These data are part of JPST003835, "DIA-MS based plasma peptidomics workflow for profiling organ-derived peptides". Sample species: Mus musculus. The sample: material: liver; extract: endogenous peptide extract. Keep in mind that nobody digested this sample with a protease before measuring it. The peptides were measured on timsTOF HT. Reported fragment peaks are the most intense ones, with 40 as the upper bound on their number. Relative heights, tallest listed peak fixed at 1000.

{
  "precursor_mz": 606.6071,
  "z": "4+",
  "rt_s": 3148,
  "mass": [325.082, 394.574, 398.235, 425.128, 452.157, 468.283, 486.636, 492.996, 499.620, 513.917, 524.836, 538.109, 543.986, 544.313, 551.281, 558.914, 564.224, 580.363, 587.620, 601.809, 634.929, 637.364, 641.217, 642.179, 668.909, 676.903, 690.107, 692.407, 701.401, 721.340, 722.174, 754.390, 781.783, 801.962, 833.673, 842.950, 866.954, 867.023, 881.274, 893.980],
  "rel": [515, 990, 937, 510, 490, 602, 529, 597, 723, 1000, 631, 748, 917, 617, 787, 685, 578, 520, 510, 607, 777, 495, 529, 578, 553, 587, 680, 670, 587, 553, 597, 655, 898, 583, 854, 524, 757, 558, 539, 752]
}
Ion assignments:
- 692.407: b6
- 580.363: b10++
- 398.235: y6-NH3++
Proposed peptide: KHLEIAIQLLPEEPLLYYLK 60%
Precursor neutral mass: 2422.399 Da